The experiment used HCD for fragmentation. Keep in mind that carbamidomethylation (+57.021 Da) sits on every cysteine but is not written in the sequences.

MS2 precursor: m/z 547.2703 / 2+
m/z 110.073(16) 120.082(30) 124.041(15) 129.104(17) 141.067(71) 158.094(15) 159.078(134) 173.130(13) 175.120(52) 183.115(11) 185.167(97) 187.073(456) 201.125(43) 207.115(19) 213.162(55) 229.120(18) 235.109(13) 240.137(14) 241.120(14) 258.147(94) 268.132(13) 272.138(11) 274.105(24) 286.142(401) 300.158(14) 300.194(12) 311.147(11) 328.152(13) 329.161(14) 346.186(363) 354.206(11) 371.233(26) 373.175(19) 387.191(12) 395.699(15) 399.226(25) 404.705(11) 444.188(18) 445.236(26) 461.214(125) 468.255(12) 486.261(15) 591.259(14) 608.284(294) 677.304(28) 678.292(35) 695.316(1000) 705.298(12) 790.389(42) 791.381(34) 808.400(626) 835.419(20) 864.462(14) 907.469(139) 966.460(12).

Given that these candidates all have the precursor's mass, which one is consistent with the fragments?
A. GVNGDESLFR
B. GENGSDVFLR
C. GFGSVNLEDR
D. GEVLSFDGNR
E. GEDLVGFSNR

The answer is GEVLSFDGNR, option D.

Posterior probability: 0.99
Interpreted peaks:
120.082 immonium F
158.094 y1-NH3
159.078 a2
173.130 internal LS-CO
175.120 y1
183.115 internal LS-H2O
185.167 internal VL-CO
187.073 b2
201.125 internal LS
207.115 internal SF-CO
213.162 internal VL
229.120 internal EV
235.109 internal SF
258.147 a3
268.132 b3-H2O
272.138 y2-NH3
286.142 b3
300.194 internal VLS
329.161 y3-NH3
346.186 y3
371.233 a4
395.699 y7-H2O²⁺
399.226 b4
404.705 y7²⁺
444.188 y4-NH3
445.236 y8-H2O²⁺
461.214 y4
486.261 b5
591.259 y5-NH3
608.284 y5
677.304 y6-H2O
678.292 y6-NH3
695.316 y6
790.389 y7-H2O
791.381 y7-NH3
808.400 y7
907.469 y8